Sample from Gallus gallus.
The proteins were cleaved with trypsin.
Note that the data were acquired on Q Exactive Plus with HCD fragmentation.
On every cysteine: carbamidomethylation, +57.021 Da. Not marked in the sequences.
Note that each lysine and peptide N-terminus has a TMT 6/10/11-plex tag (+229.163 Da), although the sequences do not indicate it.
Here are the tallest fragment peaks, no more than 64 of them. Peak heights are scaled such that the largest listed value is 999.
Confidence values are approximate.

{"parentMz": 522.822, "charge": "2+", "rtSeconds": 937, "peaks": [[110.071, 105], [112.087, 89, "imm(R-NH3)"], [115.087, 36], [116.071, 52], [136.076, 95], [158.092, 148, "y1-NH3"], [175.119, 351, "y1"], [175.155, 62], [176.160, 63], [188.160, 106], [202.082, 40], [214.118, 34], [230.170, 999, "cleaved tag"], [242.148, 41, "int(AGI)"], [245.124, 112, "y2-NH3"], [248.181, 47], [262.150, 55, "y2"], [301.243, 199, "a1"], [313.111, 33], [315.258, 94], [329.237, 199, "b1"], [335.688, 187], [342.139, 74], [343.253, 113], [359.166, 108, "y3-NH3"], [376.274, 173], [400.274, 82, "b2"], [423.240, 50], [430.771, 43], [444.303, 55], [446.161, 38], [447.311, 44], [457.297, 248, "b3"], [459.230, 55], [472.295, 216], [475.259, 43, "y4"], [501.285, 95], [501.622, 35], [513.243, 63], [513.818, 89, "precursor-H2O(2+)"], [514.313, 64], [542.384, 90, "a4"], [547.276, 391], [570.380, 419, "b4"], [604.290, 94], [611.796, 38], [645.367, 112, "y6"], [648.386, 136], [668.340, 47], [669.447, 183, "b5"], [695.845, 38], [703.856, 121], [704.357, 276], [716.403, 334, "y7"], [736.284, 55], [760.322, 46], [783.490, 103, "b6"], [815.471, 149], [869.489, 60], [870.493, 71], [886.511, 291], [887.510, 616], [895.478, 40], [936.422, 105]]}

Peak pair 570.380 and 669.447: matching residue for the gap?
That is a gap of 99.067, so it matches valine (V) (residue mass 99.068).

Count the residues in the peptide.
Residues: 8.

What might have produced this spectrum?
VAGIVNSR
Confidence in the match: 0.99

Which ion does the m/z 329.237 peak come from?
It is b1 at m/z 329.237: the first residue (V), charge 1+.

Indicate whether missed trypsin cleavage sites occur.
None present.